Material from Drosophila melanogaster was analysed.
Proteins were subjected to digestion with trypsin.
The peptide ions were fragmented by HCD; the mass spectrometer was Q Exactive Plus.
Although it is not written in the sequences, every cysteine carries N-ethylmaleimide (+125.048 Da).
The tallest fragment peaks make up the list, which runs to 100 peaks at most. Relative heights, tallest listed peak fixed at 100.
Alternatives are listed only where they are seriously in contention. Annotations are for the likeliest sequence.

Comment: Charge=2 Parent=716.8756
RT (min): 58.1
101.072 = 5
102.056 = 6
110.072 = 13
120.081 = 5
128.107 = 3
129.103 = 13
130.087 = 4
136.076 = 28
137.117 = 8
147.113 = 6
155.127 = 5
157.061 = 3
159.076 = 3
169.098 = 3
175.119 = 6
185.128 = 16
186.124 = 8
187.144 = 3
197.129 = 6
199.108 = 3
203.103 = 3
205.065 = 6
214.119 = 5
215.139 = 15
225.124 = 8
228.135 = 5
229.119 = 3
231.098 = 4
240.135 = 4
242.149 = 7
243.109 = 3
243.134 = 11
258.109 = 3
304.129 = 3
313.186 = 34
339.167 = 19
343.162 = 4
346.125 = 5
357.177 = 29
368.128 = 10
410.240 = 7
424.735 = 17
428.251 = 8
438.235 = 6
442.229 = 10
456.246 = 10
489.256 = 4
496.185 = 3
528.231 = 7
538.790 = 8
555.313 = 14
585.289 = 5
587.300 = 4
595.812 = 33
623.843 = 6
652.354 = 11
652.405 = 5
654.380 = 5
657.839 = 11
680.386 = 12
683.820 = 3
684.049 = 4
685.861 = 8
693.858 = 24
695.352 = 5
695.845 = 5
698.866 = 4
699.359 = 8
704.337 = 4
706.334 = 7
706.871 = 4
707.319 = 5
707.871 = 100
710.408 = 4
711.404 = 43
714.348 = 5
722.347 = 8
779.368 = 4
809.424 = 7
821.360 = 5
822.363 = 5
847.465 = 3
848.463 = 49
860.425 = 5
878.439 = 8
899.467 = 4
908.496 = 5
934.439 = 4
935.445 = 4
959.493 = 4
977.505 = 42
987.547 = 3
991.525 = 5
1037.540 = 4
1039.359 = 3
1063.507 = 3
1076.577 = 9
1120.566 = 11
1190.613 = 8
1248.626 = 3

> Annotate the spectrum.
precursor-H2O 2+ 707.871
y7 848.463
y6 711.404
y8 977.505
y2 313.186
y10 2+ 595.812
b3 357.177
b3-H2O 339.167
y7 2+ 424.735
y1 185.128
a2 215.139
y4 555.313
imm H 110.072
b10 1120.566
y11 2+ 652.354
b2 243.134
b4 456.246
y3 442.229
y9 1076.577
b6 722.347
y9 2+ 538.790
b2-H2O 225.124
int. NV-CO 186.124
a4 428.251
y10 1190.613
b8 878.439
b4-H2O 438.235
a1 102.056
imm Q 101.072
int. NV 214.119
b9 991.525
int. LN 228.135
b5 585.289
y5 654.380
b8-H2O 860.425
y10-NH3 2+ 587.300
y8-H2O 959.493
b6-H2O 704.337
b7 779.368
int. NVE 343.162
y8 2+ 489.256
b11 1248.626
int. VE 229.119
int. EQ 258.109

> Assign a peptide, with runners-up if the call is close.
{"ELNVEHGVLEQR[Label:13C(6)15N(4)]": 0.99}

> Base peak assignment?
You are looking at precursor-H2O 2+ at m/z 707.871, which corresponds to the whole peptide after loss of water.

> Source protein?
Uncharacterized protein, isoform B (Dmel\CG7737, A0A0B4LET0), residues 254 to 265.

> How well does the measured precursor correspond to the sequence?
theoretical_mz=716.8746; error=+1.5 ppm.

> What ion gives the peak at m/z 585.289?
Assignment for m/z 585.289: b5, i.e. the first 5 residues (ELNVE), charge 1+.